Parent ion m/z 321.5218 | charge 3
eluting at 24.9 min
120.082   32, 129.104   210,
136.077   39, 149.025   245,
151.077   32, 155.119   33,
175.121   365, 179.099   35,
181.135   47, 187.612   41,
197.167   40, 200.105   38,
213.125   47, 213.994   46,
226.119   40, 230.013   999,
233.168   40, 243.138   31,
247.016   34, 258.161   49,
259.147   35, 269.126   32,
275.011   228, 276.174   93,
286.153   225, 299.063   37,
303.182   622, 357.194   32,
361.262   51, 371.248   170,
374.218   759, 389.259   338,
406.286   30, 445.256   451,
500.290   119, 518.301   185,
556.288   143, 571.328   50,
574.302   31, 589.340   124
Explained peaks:
y3: 374.22
y2: 303.18
y4: 445.26
y1: 175.12
b3: 389.26
y2-17: 286.15
b4: 518.30
b3-18: 371.25
y5-18: 556.29
b5: 589.34
b4-18: 500.29
b2: 276.17
a3: 361.26
b5-18: 571.33
b2-18: 258.16
y3(2+): 187.61
internal-AQ: 200.11
y3-17(2+): 179.10
b2-17: 259.15
immonium F: 120.08
y3-17: 357.19
y5: 574.30
internal-IE: 243.14
Candidates, best first:
- KFIEAAQR (0.99)
PTMs: none
Calculated mass: 961.5345 Da
Backbone bonds with an ion: 6 of 7
Species: Homo sapiens
Measured neutral mass: 961.544 Da
Order taken from the database: K1-F2

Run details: Organism(s): Homo sapiens. Enzyme used for proteolysis: trypsin. Ions fragmented via HCD.